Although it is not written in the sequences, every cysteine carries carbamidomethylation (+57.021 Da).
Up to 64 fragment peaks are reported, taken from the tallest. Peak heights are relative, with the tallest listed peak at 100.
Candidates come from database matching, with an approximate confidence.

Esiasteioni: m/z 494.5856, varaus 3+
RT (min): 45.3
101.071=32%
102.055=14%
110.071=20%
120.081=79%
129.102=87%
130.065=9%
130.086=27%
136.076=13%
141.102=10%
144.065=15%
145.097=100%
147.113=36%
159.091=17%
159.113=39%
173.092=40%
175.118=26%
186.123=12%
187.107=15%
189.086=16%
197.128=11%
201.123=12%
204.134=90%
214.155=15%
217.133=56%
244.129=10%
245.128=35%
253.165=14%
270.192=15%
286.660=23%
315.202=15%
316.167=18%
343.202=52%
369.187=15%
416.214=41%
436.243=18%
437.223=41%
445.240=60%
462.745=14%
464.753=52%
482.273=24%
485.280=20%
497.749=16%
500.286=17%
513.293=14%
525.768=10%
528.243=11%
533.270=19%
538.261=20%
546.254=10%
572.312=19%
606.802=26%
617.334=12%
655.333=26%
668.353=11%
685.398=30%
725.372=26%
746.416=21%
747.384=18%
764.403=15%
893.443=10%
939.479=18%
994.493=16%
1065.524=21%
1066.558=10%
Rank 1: TAPFATEFNNNKK
ID confidence: confident
Other possibilities: none
Modifications: none | Mass error: +2.6 ppm | Share of listed intensity explained: 39% | Stretches of unproven order: T1-A2, N9-K12
Peaks accounted for:
- 102.055: Imm-E
- 120.081: Imm-F
- 129.102: y1-H2O
- 130.086: y1-NH3
- 145.097: a2
- 147.113: y1
- 173.092: b2
- 316.167: internal APF
- 437.223: y11^3
- 485.280: y4-H2O
- 497.749: y8^2
- 533.270: y9^2
- 546.254: internal PFATE
- 606.802: y10^2
- 617.334: y5
- 655.333: y11^2
- 747.384: y6-NH3
- 764.403: y6
- 893.443: y7
- 994.493: y8
- 1065.524: y9

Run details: Organism of origin: Marchantia polymorpha. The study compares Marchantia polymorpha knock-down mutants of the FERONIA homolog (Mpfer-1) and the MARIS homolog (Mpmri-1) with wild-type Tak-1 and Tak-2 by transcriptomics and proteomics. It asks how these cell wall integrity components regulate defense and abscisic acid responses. Experimental condition: run type: fraction series; material: thallus with rhizoids; pooled conditions: Tak-1, Tak-2, Mpfer-1, Mpmri-1; extract: strong cation exchange fractionation; fraction: SCX fraction 8. The protein sample was treated with trypsin for digestion. MS/MS on Q Exactive Plus, fragmentation by HCD.